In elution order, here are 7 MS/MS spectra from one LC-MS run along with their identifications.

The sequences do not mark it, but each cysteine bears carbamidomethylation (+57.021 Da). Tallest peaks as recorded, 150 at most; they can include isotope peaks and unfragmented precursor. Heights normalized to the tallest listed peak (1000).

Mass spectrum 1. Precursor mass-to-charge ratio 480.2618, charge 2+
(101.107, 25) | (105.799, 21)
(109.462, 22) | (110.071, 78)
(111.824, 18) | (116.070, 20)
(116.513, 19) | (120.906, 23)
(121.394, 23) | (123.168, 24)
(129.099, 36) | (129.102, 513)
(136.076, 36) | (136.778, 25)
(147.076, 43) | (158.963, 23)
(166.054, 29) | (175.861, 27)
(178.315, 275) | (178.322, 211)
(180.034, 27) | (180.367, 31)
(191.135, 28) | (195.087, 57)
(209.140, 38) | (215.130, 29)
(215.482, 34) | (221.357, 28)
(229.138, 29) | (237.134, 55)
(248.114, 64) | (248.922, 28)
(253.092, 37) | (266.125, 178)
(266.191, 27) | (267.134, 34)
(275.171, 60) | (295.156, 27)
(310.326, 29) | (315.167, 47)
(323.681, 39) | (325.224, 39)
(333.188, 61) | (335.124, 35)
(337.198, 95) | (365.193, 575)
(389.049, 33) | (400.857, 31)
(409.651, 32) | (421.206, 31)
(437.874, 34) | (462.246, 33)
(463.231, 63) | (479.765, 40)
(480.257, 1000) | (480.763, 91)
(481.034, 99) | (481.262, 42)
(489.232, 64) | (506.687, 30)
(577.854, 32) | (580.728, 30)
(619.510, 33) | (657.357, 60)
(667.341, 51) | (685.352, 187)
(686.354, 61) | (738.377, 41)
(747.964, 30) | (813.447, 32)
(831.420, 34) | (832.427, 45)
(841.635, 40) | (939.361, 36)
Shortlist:
  KADSSPVKAG: 90%
Modified residues: none | Chemical formula: C40H70N12O15 | Neutral mass: 958.509 Da
Peak annotations:
- y2+, 147.08
- y3+, 275.17
- y9+, 831.42
- b3+, 315.17
- b5+, 489.23
- b7+, 685.35
- b8+, 813.45
- b7-H2O+, 667.34
- a1+, 101.11
- a7+, 657.36
- b7+ M+1, 686.35

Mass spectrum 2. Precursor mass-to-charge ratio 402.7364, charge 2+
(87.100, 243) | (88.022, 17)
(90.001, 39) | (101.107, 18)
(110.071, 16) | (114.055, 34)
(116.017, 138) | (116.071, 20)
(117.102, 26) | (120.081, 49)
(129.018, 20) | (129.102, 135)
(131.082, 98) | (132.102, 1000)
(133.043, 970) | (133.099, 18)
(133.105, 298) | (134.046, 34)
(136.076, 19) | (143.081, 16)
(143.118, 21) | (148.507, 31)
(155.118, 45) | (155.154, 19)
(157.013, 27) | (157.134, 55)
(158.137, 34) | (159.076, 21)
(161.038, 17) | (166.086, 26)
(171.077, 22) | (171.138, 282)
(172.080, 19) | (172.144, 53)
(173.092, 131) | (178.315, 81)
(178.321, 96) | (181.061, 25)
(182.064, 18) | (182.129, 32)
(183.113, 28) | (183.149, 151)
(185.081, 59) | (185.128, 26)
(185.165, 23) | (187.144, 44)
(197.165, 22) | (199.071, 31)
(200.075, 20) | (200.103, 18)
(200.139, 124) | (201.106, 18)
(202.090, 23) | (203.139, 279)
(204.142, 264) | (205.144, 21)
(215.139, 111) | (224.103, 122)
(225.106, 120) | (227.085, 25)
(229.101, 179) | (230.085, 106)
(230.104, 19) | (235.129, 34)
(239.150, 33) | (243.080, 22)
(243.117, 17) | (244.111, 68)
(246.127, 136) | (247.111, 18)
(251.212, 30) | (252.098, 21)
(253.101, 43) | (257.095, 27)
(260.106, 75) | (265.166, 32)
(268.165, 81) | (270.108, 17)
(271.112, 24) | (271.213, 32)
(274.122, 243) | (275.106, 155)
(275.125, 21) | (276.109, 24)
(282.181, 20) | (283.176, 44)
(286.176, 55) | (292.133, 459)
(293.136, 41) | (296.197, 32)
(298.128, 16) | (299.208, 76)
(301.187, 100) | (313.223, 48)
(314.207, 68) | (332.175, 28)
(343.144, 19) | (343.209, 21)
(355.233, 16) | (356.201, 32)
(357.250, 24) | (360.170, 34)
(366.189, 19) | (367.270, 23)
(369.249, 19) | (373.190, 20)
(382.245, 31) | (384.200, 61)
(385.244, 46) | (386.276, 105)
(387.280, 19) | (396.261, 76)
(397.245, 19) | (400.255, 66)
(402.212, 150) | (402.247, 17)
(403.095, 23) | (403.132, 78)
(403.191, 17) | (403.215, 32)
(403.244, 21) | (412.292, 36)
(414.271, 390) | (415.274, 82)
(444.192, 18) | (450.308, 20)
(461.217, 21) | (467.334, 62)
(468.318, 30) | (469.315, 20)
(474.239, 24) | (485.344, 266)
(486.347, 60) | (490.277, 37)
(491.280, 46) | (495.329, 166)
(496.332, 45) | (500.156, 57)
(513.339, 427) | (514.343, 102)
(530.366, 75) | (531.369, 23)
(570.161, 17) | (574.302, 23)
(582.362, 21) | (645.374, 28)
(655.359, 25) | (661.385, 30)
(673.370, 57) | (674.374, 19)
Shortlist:
  KATLVCL: 99%
Modified residues: only the fixed ones | Chemical formula: C35H65N9O10S | Neutral mass: 803.458 Da
Peak annotations:
- y1+, 132.10
- y2+, 292.13
- b2+, 200.14
- b3+, 301.19
- b4+, 414.27
- b5+, 513.34
- b6+, 673.37
- y2-H2O+, 274.12
- y3-H2O+, 373.19
- b2-H2O+, 182.13
- b2-NH3+, 183.11
- b3-H2O+, 283.18
- b4-H2O+, 396.26
- b4-NH3+, 397.25
- b5-H2O+, 495.33
- b6-H2O+, 655.36
- a1+, 101.11
- a2+, 172.14
- a4+, 386.28
- a5+, 485.34
- a6+, 645.37
- internal-ATL-H2O, 268.17
- internal-ATL, 286.18
- internal-TLV-H2O, 296.20
- internal-TLV, 314.21
- internal-ATLV, 385.24
- internal-TLVC, 474.24
- Imm-C(cam), 133.04
- y1+ M+1, 133.11
- Imm-C(cam) M+1, 134.05
- y2-H2O+ M+1, 275.13
- y2+ M+1, 293.14
- a4+ M+1, 387.28
- b4+ M+1, 415.27
- a5+ M+1, 486.35
- b5-H2O+ M+1, 496.33
- b5+ M+1, 514.34
- b6+ M+1, 674.37

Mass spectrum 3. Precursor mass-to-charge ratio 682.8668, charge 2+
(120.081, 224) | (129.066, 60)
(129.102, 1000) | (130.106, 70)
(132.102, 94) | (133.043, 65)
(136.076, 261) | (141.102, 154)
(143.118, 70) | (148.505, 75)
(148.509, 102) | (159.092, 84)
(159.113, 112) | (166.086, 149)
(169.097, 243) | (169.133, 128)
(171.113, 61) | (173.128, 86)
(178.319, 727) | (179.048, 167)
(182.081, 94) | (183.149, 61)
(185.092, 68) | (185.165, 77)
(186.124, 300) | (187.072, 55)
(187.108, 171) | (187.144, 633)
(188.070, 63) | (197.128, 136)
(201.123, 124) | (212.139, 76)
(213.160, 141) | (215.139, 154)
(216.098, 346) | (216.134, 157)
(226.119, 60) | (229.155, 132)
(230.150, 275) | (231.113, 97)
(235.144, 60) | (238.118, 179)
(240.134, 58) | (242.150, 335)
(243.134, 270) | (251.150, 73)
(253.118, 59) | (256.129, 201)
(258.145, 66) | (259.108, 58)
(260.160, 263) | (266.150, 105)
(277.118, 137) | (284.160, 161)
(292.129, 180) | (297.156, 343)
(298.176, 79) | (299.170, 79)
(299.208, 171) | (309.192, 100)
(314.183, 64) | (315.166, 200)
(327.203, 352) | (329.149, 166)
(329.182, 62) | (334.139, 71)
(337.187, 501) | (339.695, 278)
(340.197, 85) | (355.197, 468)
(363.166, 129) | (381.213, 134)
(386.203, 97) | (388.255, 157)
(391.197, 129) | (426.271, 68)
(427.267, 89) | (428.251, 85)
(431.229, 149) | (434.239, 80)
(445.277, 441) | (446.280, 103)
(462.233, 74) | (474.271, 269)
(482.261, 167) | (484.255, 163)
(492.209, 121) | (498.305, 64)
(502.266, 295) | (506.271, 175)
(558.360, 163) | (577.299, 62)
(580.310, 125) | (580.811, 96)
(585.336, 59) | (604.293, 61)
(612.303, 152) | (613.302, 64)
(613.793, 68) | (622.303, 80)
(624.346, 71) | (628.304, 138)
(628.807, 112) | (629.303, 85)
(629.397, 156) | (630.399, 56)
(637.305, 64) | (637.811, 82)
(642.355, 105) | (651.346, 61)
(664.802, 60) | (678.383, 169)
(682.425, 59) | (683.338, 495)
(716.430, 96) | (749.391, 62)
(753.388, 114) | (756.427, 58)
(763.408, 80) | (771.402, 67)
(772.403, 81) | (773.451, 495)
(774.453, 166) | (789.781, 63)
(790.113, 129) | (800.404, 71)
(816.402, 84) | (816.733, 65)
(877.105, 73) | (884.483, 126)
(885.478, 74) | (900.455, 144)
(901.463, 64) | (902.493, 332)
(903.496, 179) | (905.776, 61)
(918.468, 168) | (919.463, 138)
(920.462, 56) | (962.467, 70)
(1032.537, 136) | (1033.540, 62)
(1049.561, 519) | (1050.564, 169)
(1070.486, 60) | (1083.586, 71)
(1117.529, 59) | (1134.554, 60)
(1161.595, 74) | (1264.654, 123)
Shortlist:
  VSQFEGSALGKQL via the M+1 peak: 99%
Modified residues: none | Chemical formula: C60H98N16O20 | Taxon: Homo sapiens | Neutral mass: 1363.719 Da (M+1 peak)
Peak annotations:
- y1+, 132.10
- y2+, 260.16
- y3+, 388.26
- y4+, 445.28
- y5+, 558.36
- y6+, 629.40
- y7+, 716.43
- y8+, 773.45
- y9+, 902.49
- y10+, 1049.56
- y12+, 1264.65
- b2+, 187.11
- b3+, 315.17
- b4+, 462.23
- y2-H2O+, 242.15
- y2-NH3+, 243.13
- y4-H2O+, 427.27
- y4-NH3+, 428.25
- y8-NH3+, 756.43
- y9-H2O+, 884.48
- y10-NH3+, 1032.54
- y11-H2O++, 580.31
- b2-H2O+, 169.10
- b3-H2O+, 297.16
- a2+, 159.11
- a4+, 434.24
- internal-GSA, 216.10
- internal-LGK, 299.21
- internal-GKQ, 314.18
- internal-GSAL, 329.18
- internal-FEG, 334.14
- internal-SQF, 363.17
- internal-SQFE, 492.21
- Imm-F, 120.08
- y4+ M+1, 446.28
- y11-H2O++ M+1, 580.81
- y6+ M+1, 630.40
- y8+ M+1, 774.45
- y9+ M+1, 903.50
- y10-NH3+ M+1, 1033.54
- y10+ M+1, 1050.56

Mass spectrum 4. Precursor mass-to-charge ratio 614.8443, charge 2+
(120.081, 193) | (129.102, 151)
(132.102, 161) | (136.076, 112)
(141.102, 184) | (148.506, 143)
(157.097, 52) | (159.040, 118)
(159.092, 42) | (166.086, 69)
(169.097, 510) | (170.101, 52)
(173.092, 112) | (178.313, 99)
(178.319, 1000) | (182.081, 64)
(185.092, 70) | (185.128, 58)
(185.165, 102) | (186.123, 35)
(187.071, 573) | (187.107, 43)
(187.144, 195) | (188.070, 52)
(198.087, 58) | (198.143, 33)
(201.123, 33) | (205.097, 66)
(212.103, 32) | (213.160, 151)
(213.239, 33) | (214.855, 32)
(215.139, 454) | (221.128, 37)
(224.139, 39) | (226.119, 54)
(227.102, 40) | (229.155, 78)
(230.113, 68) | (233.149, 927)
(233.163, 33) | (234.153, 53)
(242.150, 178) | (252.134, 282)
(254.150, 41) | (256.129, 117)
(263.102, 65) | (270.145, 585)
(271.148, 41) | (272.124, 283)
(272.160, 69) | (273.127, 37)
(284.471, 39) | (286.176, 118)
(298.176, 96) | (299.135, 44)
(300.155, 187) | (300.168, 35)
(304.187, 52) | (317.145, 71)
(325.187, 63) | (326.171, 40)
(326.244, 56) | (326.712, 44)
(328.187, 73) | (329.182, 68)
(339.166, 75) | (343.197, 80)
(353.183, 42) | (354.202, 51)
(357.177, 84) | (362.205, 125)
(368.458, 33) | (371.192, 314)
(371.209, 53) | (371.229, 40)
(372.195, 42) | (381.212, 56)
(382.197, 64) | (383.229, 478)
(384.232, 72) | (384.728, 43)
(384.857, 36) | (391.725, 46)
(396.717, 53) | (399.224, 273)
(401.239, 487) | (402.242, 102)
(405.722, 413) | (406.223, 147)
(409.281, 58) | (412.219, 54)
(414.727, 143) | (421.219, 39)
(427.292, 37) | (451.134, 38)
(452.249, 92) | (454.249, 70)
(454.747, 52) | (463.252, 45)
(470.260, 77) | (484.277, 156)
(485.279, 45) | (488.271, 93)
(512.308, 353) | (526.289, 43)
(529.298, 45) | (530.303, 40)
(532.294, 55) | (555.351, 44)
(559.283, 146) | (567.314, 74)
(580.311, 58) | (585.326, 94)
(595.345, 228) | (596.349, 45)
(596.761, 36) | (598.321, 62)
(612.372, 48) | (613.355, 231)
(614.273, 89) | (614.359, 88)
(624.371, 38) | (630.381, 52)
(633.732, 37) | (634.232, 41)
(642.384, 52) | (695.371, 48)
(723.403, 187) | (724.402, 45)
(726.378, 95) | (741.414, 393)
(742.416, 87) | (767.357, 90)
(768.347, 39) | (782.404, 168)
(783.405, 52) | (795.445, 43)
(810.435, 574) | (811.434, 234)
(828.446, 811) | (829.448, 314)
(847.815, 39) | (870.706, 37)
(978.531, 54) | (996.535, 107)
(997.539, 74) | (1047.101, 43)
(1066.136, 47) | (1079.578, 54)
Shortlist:
  GEIVLTQSPATL: 99%
Modified residues: none | Chemical formula: C54H93N13O19 | Neutral mass: 1227.674 Da
Peak annotations:
- y1+, 132.10
- y2+, 233.15
- y3+, 304.19
- y4+, 401.24
- y5+, 488.27
- b2+, 187.07
- b3+, 300.16
- b4+, 399.22
- b5+, 512.31
- b7+, 741.41
- b8+, 828.45
- b10+, 996.54
- y2-H2O+, 215.14
- y3-H2O+, 286.18
- y4-H2O+, 383.23
- y5-H2O+, 470.26
- y6-H2O+, 598.32
- b4-H2O+, 381.21
- b6-H2O+, 595.35
- b7-H2O+, 723.40
- b8-H2O+, 810.44
- b10-H2O+, 978.53
- b11-H2O+, 1079.58
- a3+, 272.16
- a4+, 371.23
- internal-PA-CO, 141.10
- internal-SP-CO, 157.10
- internal-PA, 169.10
- internal-AT, 173.09
- internal-SP, 185.09
- internal-IV-CO, 185.17
- internal-TQ-H2O, 212.10
- internal-IV, 213.16
- internal-TQ, 230.11
- internal-PAT-H2O, 252.13
- internal-SPA, 256.13
- internal-PAT, 270.15
- internal-TQS-H2O, 299.14
- internal-TQS, 317.15
- internal-LTQ-H2O, 325.19
- internal-IVL, 326.24
- internal-LTQ, 343.20
- internal-SPAT, 357.18
- internal-IVLT, 427.29
- internal-PA M+1, 170.10
- y2+ M+1, 234.15
- internal-PAT M+1, 271.15
- y4-H2O+ M+1, 384.23
- y4+ M+1, 402.24
- b6-H2O+ M+1, 596.35
- b7-H2O+ M+1, 724.40
- b7+ M+1, 742.42
- b8-H2O+ M+1, 811.43
- b8+ M+1, 829.45
- b10+ M+1, 997.54

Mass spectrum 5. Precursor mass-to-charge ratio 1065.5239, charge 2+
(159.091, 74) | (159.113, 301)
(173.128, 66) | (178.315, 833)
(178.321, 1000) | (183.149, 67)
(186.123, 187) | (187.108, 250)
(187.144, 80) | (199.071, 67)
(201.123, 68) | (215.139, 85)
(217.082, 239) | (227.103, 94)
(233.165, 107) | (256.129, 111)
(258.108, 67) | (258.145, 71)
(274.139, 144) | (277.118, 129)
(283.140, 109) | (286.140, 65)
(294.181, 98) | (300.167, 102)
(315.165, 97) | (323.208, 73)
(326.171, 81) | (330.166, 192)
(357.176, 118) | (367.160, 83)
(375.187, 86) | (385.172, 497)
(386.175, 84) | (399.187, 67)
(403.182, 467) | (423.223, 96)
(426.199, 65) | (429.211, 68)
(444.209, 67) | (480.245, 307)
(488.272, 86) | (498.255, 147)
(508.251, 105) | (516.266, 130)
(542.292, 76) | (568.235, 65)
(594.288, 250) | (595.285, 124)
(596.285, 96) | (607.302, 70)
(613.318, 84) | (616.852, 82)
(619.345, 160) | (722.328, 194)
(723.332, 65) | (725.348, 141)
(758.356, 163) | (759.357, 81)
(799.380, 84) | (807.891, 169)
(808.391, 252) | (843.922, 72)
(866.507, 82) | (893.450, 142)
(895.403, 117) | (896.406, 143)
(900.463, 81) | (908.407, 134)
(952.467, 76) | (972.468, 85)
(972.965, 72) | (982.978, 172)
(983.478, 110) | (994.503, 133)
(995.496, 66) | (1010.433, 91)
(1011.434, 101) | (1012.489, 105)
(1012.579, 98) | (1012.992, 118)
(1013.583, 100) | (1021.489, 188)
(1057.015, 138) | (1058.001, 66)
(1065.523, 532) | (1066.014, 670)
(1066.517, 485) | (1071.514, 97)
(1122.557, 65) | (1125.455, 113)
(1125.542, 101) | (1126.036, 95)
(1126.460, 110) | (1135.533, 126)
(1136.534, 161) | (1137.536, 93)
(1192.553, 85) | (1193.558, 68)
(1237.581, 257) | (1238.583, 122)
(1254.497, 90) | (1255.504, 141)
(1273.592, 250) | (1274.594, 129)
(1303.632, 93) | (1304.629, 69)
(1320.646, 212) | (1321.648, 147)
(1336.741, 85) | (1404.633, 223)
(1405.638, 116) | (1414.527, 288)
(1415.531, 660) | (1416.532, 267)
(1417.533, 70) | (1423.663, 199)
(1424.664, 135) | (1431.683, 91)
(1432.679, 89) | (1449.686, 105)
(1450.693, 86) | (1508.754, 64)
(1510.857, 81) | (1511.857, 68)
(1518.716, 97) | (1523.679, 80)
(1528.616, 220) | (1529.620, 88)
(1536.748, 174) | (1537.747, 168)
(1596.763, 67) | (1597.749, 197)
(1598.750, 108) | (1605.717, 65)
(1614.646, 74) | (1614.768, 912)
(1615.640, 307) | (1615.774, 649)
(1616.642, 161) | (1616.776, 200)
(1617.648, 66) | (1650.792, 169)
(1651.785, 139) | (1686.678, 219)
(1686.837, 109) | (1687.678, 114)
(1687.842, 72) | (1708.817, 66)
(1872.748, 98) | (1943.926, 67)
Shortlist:
  SVSELPIMHQDWLNGKEF: 99%
Modified residues: none | Chemical formula: C96H144N24O29S | Neutral mass: 2129.033 Da
Peak annotations:
- y3+, 423.22
- y4+, 480.25
- y5+, 594.29
- y7+, 893.45
- y9+, 1136.53
- y10+, 1273.59
- y11+, 1404.63
- y13+, 1614.77
- y13++, 807.89
- y16+, 1943.93
- y16++, 972.47
- b2+, 187.11
- b3+, 274.14
- b4+, 403.18
- b5+, 516.27
- b6+, 613.32
- b9+, 994.50
- b10+, 1122.56
- b11+, 1237.58
- b12+, 1423.66
- b13+, 1536.75
- b14+, 1650.79
- b17++, 982.98
- y2-H2O+, 277.12
- y13-H2O+, 1596.76
- y13-NH3+, 1597.75
- y13-NH3++, 799.38
- b3-H2O+, 256.13
- b4-H2O+, 385.17
- b5-H2O+, 498.26
- a2+, 159.11
- a4+, 375.19
- a5+, 488.27
- a13+, 1508.75
- prec++, 1065.52
- internal-NGK, 300.17
- internal-GKE, 315.17
- internal-SEL, 330.17
- internal-NGKE, 429.21
- internal-PIMHQ, 607.30
- internal-PIMHQD, 722.33
- Imm-W, 159.09
- b4-H2O+ M+1, 386.18
- internal-PIMHQD M+1, 723.33
- y13++ M+1, 808.39
- y16++ M+1, 972.97
- b17++ M+1, 983.48
- y9+ M+1, 1137.54
- b11+ M+1, 1238.58
- y10+ M+1, 1274.59
- y11+ M+1, 1405.64
- b12+ M+1, 1424.66
- b13+ M+1, 1537.75
- y13-NH3+ M+1, 1598.75
- y13+ M+1, 1615.77
- y13+ M+2, 1616.78
- b14+ M+1, 1651.79

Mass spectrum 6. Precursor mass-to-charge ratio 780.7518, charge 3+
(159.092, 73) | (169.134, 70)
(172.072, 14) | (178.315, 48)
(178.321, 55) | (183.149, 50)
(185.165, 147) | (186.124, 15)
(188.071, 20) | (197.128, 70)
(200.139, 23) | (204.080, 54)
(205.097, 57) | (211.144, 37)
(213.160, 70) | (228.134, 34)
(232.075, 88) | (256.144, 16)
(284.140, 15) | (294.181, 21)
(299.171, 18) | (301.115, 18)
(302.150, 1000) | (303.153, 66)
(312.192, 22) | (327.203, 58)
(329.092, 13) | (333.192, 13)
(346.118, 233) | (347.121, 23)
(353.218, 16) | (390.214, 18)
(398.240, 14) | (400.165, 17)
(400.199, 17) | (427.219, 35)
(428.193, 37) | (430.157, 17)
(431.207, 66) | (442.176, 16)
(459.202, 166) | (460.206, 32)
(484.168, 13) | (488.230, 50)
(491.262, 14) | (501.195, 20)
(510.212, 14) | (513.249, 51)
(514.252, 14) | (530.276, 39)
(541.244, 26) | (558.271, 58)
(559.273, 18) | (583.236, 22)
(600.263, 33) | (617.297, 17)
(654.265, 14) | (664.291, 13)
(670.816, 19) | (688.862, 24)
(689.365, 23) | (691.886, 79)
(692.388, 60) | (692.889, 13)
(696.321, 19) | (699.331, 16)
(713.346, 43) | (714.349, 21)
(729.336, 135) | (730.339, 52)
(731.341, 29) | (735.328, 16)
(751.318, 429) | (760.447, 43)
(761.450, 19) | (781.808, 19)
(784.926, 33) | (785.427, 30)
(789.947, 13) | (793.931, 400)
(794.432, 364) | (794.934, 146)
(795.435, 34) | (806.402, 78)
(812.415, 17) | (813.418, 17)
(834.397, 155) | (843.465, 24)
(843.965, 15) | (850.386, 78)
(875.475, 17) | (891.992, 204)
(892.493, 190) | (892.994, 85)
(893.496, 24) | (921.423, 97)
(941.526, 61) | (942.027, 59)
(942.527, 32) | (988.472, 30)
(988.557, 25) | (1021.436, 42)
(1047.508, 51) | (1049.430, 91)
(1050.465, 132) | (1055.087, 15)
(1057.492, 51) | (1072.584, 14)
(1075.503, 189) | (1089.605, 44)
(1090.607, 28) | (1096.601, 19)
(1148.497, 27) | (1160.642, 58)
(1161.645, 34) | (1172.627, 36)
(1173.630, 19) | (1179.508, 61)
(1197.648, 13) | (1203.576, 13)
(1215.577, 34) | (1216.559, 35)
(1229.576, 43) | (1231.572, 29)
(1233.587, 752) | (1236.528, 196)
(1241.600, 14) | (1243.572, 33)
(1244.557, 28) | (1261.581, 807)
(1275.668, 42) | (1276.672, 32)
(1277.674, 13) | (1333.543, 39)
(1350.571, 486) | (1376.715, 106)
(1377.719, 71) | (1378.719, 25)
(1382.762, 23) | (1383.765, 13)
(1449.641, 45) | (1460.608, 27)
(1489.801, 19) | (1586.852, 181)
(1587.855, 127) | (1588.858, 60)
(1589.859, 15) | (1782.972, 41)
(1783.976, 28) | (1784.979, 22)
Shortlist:
  CANLVPVPITN(+0.98)ATLDRITGKW: 99%
Modified residues: deamidation on N11 | Chemical formula: C104H170N28O31S | Neutral mass: 2339.234 Da
Peak annotations:
- y1+, 205.10
- y2+, 333.19
- y3+, 390.21
- y4+, 491.26
- y6+, 760.45
- y7+, 875.48
- y8+, 988.56
- y9+, 1089.61
- y10+, 1160.64
- y11+, 1275.67
- y12+, 1376.72
- y12++, 688.86
- y13+, 1489.80
- y14+, 1586.85
- y14++, 793.93
- y15++, 843.47
- y16+, 1782.97
- y16++, 891.99
- y17++, 941.53
- y19++, 1055.09
- b2+, 232.08
- b3+, 346.12
- b4+, 459.20
- b5+, 558.27
- y9-NH3+, 1072.58
- y14-H2O++, 784.93
- b3-NH3+, 329.09
- b4-NH3+, 442.18
- b5-NH3+, 541.24
- a2+, 204.08
- a4+, 431.21
- a5+, 530.28
- internal-PVP, 294.18
- internal-ANL, 299.17
- internal-PIT, 312.19
- internal-NLV, 327.20
- internal-ANLV, 398.24
- internal-PITN(+0.98), 427.22
- Imm-W, 159.09
- b3+ M+1, 347.12
- b4+ M+1, 460.21
- b5+ M+1, 559.27
- y12++ M+1, 689.37
- y6+ M+1, 761.45
- y14-H2O++ M+1, 785.43
- y14++ M+1, 794.43
- y14++ M+2, 794.93
- y14++ M+3, 795.44
- y15++ M+1, 843.97
- y16++ M+1, 892.49
- y16++ M+2, 892.99
- y16++ M+3, 893.50
- y17++ M+1, 942.03
- y17++ M+2, 942.53
- y9+ M+1, 1090.61
- y10+ M+1, 1161.65
- y11+ M+1, 1276.67
- y11+ M+2, 1277.67
- y12+ M+1, 1377.72
- y12+ M+2, 1378.72
- y14+ M+1, 1587.86
- y14+ M+2, 1588.86
- y14+ M+3, 1589.86
- y16+ M+1, 1783.98
- y16+ M+2, 1784.98

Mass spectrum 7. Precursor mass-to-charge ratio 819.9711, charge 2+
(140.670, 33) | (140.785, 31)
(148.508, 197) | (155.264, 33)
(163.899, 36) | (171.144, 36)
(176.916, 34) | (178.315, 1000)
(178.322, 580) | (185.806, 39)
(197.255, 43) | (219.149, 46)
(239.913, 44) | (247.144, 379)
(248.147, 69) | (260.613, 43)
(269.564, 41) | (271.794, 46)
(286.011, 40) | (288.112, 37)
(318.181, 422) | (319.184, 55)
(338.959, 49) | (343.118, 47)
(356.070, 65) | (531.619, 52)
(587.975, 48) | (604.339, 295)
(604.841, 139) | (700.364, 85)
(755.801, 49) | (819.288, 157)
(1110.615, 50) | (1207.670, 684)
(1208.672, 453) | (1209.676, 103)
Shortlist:
  VFAIPPSFASIFLTK via the M+1 peak: 90%
Modified residues: none | Chemical formula: C82H124N16O19 | Neutral mass: 1637.928 Da (M+1 peak)
Peak annotations:
- y10+, 1110.62
- y11+, 1207.67
- y11++, 604.34
- b2+, 247.14
- b3+, 318.18
- a2+, 219.15
- b2+ M+1, 248.15
- b3+ M+1, 319.18
- y11++ M+1, 604.84
- y11+ M+1, 1208.67
- y11+ M+2, 1209.68

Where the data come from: Taxonomy: Homo sapiens. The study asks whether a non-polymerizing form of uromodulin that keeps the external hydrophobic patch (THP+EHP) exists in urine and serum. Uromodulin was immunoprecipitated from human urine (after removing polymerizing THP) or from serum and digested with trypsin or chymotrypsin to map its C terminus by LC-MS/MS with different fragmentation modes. Recorded for this sample: method: Orbitrap Fusion Lumos, chymotrypsin digest, EThcD. The digesting enzyme was chymotrypsin. MS2 fragmentation method: HCD.